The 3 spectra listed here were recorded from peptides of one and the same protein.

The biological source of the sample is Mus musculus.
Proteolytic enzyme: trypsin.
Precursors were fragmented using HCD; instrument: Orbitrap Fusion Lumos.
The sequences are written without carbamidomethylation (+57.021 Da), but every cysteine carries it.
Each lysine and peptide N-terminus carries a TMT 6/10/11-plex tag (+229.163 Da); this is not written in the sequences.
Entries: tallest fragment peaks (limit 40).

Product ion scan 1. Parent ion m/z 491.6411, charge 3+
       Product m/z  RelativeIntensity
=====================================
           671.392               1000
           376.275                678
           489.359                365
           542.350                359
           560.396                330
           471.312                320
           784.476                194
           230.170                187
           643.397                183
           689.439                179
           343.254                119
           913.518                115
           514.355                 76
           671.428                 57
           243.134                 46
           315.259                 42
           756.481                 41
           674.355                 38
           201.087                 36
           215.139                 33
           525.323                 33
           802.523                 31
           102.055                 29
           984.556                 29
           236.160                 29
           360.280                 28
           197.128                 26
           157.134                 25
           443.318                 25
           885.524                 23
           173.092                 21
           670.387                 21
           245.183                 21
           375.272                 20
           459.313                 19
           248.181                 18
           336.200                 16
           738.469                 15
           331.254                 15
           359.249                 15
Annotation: immonium E = 102.055, int(AE-CO) = 173.092, int(AE) = 201.087, int(EI-CO) = 215.139, tag ion = 230.170, int(EI) = 243.134, y2 2+ = 245.183, a1 = 315.259, b1 = 343.254, y1-NH3 = 359.249, y1 = 376.275, a2 = 443.318, b2 = 471.312, y2 = 489.359, a3 = 514.355, b3-NH3 = 525.323, b3 = 542.350, y3 = 560.396, a4 = 643.397, b4 = 671.392, y4-H2O = 671.428, y4 = 689.439, a5 = 756.481, b5 = 784.476, y5 = 802.523, a6 = 885.524, b6 = 913.518, b7 = 984.556
Call: LQAEIEALK
Reliability: very high

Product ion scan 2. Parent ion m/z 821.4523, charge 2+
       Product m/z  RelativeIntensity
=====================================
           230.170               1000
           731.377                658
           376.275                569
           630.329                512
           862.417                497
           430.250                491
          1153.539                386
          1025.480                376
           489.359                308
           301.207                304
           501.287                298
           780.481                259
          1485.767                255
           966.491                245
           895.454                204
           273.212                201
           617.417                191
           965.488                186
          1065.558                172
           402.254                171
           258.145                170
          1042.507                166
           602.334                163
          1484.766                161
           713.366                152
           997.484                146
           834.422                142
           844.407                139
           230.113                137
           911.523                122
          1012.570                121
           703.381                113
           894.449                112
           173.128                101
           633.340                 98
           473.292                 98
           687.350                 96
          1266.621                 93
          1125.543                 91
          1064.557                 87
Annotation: tag ion = 230.170, a1 = 273.212, b1 = 301.207, y1 = 376.275, a2 = 402.254, b2 = 430.250, a3 = 473.292, y2 = 489.359, b3 = 501.287, a4 = 602.334, y3 = 617.417, b4 = 630.329, a5 = 703.381, b5-H2O = 713.366, b5 = 731.377, y4 = 780.481, a6 = 834.422, b6-H2O = 844.407, b6 = 862.417, y5 = 911.523, a7 = 997.484, y6 = 1012.570, b7 = 1025.480, a8 = 1125.543, b8 = 1153.539, b9 = 1266.621
Call: AEAETMYQIK
Reliability: very high

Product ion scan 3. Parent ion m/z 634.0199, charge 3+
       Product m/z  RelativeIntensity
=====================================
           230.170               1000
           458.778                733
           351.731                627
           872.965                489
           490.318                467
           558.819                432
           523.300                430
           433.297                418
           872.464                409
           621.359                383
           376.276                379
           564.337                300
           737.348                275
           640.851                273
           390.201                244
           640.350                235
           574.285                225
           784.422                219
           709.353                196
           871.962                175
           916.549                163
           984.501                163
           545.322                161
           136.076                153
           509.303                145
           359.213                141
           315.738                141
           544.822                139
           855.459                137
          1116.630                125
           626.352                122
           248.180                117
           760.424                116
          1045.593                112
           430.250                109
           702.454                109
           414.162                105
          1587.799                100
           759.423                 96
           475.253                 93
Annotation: immonium Y = 136.076, tag ion = 230.170, b2 2+ = 351.731, y1 = 376.276, b4 2+ = 458.778, y2 = 490.318, b5 2+ = 523.300, b6 2+ = 558.819, y3 = 621.359, b7 2+ = 640.350, b7 2+ isotope = 640.851, b2 = 702.454, y4 = 784.422, y5 = 855.459, b4 = 916.549, y6 = 984.501, b5 = 1045.593, b6 = 1116.630
Call: KDVDEAYMNK
Reliability: very high

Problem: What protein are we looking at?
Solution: Keratin, type II cytoskeletal 8 (Krt8, P11679).

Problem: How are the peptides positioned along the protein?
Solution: KDVDEAYMNK (204-213), AEAETMYQIK (282-291), LQAEIEALK (323-331).

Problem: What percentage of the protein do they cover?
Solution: Coverage 6% (29/490 residues).